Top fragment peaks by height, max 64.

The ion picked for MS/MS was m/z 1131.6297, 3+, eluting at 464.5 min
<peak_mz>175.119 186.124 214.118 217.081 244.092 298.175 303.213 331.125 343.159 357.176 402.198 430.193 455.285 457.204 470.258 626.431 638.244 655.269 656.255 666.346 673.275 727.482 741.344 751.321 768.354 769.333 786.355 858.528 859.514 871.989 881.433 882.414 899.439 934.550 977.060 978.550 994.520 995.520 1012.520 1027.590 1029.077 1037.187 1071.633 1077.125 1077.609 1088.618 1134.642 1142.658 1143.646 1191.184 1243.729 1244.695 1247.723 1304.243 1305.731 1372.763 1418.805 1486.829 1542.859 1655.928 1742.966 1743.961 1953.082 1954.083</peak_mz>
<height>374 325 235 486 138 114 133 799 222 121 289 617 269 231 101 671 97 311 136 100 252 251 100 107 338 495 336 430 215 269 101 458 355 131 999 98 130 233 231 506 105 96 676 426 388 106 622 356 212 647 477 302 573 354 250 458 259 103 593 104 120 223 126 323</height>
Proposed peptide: SENVQDLLLLDVTPLSLGIETAGGVMTPLIKR - secure
Elemental formula: C150H258N38O48S | Theoretical neutral mass: 3391.8636 Da | Error: +1.1 ppm | Explained intensity: 85% | Backbone bonds with an ion: 23 of 31 | Order not fixed by the main ion series: S1-E2, Q5-D6, P14-L15, G18-I19, G23-V25, P28-I30
Matched peaks:
y1 175.119
NV-CO internal 186.124
NV internal 214.118
b2 217.081
EN internal 244.092
VTP internal 298.175
y2 303.213
b3 331.125
ENV internal 343.159
QDL internal 357.176
a4 402.198
b4 430.193
DLLL internal 455.285
NVQD internal 457.204
QDLL internal 470.258
y5 626.431
b6-H2O 655.269
b6-NH3 656.255
b6 673.275
y6 727.482
b7-H2O 768.354
b7-NH3 769.333
b7 786.355
y7 858.528
y17++ 871.989
b8-H2O 881.433
b8-NH3 882.414
b8 899.439
y19++ 977.060
b9-H2O 994.520
b9-NH3 995.520
b9 1012.520
y20++ 1027.590
y10 1071.633
y21++ 1077.125
y22++ 1134.642
y11 1142.658
y23++ 1191.184
y12 1243.729
y24++ 1247.723
y25++ 1304.243
y13 1372.763
y15 1542.859
y16 1655.928
y17 1742.966
y17 iso1 1743.961
y19 1953.082

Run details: The sample was sourced from Homo sapiens. The sample: material: ejaculated spermatozoa. Peptides were generated by digestion with trypsin. The spectra were recorded with HCD fragmentation.